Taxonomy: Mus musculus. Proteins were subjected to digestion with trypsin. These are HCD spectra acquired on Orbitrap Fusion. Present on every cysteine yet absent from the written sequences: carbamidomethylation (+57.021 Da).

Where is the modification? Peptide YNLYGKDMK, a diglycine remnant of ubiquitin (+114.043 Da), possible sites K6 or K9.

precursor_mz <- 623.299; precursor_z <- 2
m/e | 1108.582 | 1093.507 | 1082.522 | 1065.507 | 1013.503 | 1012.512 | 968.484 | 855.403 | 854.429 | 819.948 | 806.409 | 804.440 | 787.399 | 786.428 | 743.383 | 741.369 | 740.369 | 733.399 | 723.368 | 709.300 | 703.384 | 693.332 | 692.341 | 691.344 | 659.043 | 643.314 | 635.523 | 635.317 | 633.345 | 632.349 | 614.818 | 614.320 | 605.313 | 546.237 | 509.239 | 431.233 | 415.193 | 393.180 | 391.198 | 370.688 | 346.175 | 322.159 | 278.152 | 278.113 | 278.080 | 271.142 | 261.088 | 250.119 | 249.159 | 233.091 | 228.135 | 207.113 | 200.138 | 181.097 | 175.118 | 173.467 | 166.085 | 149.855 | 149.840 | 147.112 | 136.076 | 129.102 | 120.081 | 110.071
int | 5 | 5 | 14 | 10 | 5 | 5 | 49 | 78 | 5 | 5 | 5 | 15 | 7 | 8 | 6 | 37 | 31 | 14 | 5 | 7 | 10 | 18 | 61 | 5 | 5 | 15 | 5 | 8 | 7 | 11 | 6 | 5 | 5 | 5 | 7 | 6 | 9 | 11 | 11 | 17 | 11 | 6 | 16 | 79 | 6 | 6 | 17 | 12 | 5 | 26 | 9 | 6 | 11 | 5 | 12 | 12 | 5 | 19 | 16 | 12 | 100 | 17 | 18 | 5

The modification must be on K6, not on K9, to fit y1 at 147.112, y2 at 278.152 and y3 at 393.180. The modified site is K6, giving YNLYGK[GG]DMK.

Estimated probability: 99%
Peak labels:
147.112: y1
278.152: y2
393.180: y3
635.317: y4
692.341: y5
855.403: y6
968.484: y7
1082.522: y8
278.113: b2
391.198: b3
129.102: y1-H2O
1065.507: y8-NH3
261.088: b2-NH3
250.119: a2
200.138: internal-NL-CO
228.135: internal-NL
415.193: internal-GK[GG]D
546.237: internal-GK[GG]DM
136.076: Imm-Y